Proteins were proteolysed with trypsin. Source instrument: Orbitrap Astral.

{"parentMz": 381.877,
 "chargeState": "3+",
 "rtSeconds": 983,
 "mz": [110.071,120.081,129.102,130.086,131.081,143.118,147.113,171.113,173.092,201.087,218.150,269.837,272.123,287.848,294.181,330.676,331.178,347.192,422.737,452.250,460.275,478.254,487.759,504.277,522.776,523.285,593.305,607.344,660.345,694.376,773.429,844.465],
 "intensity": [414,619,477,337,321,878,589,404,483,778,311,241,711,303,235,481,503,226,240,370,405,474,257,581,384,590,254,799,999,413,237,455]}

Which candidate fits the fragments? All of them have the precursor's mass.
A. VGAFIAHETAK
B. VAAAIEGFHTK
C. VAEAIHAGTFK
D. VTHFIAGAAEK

C

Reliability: 99%
Peaks accounted for: [(110.071, "imm. H"), (120.081, "imm. F"), (129.102, "y1-H2O"), (130.086, "y1-NH3"), (143.118, "a2"), (147.113, "y1"), (171.113, "b2"), (173.092, "AE-CO internal"), (201.087, "AE internal"), (272.123, "AEA internal"), (294.181, "y2"), (330.676, "y6++"), (422.737, "y8++"), (452.250, "y4"), (478.254, "y9-H2O++"), (522.776, "y10++"), (523.285, "y5"), (660.345, "y6"), (773.429, "y7"), (844.465, "y8")]